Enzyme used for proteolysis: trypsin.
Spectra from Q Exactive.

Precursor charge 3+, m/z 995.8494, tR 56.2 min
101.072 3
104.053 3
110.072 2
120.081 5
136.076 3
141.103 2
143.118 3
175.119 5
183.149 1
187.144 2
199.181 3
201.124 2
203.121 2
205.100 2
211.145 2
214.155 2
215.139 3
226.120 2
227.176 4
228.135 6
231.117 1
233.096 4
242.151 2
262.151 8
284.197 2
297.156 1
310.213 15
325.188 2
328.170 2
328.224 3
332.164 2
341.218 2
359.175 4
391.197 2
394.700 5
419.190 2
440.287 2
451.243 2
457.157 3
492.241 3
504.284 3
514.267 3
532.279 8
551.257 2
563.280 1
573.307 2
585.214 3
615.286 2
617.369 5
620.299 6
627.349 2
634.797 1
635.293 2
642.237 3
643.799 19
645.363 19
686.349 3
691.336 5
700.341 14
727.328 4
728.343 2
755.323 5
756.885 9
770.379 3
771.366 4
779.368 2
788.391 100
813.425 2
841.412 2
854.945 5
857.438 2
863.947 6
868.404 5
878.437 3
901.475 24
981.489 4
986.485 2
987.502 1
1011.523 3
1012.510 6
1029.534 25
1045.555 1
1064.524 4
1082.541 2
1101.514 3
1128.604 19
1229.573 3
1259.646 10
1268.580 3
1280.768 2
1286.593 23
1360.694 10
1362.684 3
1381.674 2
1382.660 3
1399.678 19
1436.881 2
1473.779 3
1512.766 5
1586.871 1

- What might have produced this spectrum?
  LPSSFLPDEDQGILLTMVQLPAGATESR (95%)

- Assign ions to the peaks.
  175.119,y1
262.151,y2
391.197,y3
492.241,y4
563.280,y5
620.299,y6
691.336,y7
788.391,y8
394.700,y8(2+)
901.475,y9
451.243,y9(2+)
1029.534,y10
1128.604,y11
1259.646,y12
1360.694,y13
1473.779,y14
1586.871,y15
211.145,b2
532.279,b5
645.363,b6
857.438,b8
986.485,b9
1101.514,b10
1229.573,b11
1286.593,b12
1399.678,b13
1512.766,b14
770.379,y8-H2O
771.366,y8-NH3
1011.523,y10-H2O
1012.510,y10-NH3
514.267,b5-H2O
627.349,b6-H2O
1268.580,b12-H2O
1381.674,b13-H2O
1382.660,b13-NH3
183.149,a2
504.284,a5
617.369,a6
187.144,int LT-CO
199.181,int IL-CO
203.121,int MV-CO
205.100,int TM-CO
214.155,int QL-CO
215.139,int LT
226.120,int PAG
227.176,int IL
228.135,int VQ
231.117,int MV
233.096,int TM
242.151,int QL
284.197,int GIL
297.156,int PAGA
310.213,int LLT-H2O
328.224,int LLT
332.164,int TMV
341.218,int VQL
359.175,int MVQ
457.157,int PDED
585.214,int PDEDQ
642.237,int PDEDQG
101.072,immonium Q
104.053,immonium M
120.081,immonium F